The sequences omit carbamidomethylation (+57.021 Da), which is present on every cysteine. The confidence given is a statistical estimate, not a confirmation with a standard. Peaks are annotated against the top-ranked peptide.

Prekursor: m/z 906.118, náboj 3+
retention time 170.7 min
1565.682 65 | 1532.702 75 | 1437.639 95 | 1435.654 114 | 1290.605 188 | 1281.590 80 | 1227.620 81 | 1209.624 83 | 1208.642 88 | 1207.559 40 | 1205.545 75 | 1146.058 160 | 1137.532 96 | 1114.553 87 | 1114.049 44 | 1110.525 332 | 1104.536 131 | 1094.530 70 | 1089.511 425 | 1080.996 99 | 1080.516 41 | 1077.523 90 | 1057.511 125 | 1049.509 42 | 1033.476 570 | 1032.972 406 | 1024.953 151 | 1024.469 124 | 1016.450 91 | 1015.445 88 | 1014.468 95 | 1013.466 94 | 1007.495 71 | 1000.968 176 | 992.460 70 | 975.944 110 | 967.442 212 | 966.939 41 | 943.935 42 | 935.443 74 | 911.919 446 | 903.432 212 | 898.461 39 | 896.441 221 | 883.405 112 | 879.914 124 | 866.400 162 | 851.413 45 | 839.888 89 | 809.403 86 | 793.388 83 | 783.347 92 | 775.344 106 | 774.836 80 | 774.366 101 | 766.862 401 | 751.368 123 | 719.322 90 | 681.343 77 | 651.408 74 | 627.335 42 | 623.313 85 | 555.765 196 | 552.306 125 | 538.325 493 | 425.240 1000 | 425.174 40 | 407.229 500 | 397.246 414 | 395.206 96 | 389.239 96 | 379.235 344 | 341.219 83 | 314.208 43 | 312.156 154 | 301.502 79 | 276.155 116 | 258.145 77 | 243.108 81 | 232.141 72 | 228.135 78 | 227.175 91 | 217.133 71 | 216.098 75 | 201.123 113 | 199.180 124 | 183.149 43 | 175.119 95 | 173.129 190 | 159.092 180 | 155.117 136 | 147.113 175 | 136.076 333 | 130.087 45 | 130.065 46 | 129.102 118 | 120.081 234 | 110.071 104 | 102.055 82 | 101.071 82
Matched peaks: 147.113 = y1 +K, 276.155 = y2 +E, 389.239 = y3 +L, 552.306 = y4 +Y, 681.343 = y5 +E, 809.403 = y6 +Q, 896.441 = y7 +S, 1033.476 = y8 +H, 1104.536 = y9 +A, 1290.605 = y11 +GE, 775.344 = y13^2+ +QM, 1024.953 = y18^2+, 129.102 = y1-H2O, 130.087 = y1-NH3, 258.145 = y2-H2O, 130.065 = y2-NH3^2+, 1016.450 = y8-NH3, 866.400 = y15-H2O^2+, 312.156 = b3-NH3, 425.240 = b4-NH3, 538.325 = b5-NH3, 651.408 = b6-NH3, 101.071 = a1, 314.208 = ISI internal, 341.219 = LLN internal, 102.055 = immonium E, 110.071 = immonium H, 136.076 = immonium Y
Candidates:
* QISILLNQGSLQMGEAHSQEYLEK (probable)
Molecular formula: C117H190N32O40S
Calculated monoisotopic mass: 2715.3538 Da
Backbone bonds with an ion: 12 of 23
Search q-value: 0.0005
From protein: Cytoskeleton associated protein 4 (A0A8V0YFA7)
Position in protein: 333-356
Species: Gallus gallus
Measured neutral mass: 2715.332 Da
Residues the ladder does not order: Q1-L6, N7-L11, Q12-M13, G14-E15

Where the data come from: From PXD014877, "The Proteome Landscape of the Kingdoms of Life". Conditions of this sample: organism: Gallus gallus; fraction: high-pH fraction 7. The proteins had been digested by trypsin. The instrument was Q Exactive, and the fragmentation method was HCD.